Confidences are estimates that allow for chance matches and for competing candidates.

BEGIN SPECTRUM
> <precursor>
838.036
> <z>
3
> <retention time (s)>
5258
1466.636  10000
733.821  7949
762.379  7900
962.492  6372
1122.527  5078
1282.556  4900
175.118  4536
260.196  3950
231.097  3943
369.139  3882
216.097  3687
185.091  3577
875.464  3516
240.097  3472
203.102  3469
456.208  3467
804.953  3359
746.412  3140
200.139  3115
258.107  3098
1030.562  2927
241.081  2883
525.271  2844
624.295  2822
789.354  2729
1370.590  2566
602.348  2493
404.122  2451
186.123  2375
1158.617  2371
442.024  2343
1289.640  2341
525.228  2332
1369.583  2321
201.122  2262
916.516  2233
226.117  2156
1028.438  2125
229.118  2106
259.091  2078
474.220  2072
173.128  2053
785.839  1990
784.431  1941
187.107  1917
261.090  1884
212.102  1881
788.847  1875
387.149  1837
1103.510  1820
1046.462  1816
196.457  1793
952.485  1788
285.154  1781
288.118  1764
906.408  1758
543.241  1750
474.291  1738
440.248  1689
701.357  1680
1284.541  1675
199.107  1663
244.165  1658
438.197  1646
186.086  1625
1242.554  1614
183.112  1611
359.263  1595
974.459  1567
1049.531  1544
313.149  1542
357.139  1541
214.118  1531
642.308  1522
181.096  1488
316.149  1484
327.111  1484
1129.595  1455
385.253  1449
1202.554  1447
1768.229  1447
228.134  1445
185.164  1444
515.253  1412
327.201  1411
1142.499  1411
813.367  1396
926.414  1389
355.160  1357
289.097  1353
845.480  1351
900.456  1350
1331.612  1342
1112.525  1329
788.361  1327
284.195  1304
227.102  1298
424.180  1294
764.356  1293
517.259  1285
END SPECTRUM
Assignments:
- 260.196: y2 +LK
- 359.263: y3 +V
- 474.291: y4 +D
- 602.348: y5 +Q
- 762.379: y6 +C[Carbamidomethyl]
- 875.464: y7 +L
- 962.492: y8 +S
- 1122.527: y9 +C[Carbamidomethyl]
- 1282.556: y10 +C[Carbamidomethyl]
- 1369.583: y11 +S
- 1466.636: y12 +P
- 733.821: y12^2+
- 231.097: b2 +TE
- 288.118: b3 +G
- 474.220: b5 +SV
- 789.354: b8 +SVE
- 1046.462: b10 +EQ
- 788.847: y13-18^2+
- 357.139: b4-18
- 456.208: b5-18
- 543.241: b6-18
- 642.308: b7-18
- 1028.438: b10-18
- 203.102: a2
- 313.149: int. QPS
- 316.149: int. SVE
- 355.160: int. EQP
- 369.139: int. EEQ-18
- 387.149: int. EEQ
- 404.122: int. C[Carbamidomethyl]QD
- 1370.590: y11 isotope
Interpretation: TEGSVSVEEQPSC[Carbamidomethyl]C[Carbamidomethyl]SLC[Carbamidomethyl]QDVLK
How sure: confident, 99%
Also possible: none in contention
Modifications: carbamidomethylation on C13, carbamidomethylation on C14 and carbamidomethylation on C17 | Monoisotopic mass: 2511.0927 Da | Intensity explained: 43% | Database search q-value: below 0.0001 | Measured neutral mass: 2511.086 Da | Residues the ladder does not order: T1-E2, S4-V5, S6-E8, E9-Q10, L21-K22

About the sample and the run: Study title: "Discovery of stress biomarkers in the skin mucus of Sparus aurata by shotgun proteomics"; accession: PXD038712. Sampled organism(s): Sparus aurata. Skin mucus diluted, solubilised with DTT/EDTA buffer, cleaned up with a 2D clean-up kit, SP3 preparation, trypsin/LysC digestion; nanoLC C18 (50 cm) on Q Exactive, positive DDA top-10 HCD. Conditions of this sample: material: skin mucus; treatment: hypoxia. The digesting enzyme was trypsin. Instrument of acquisition: Q Exactive.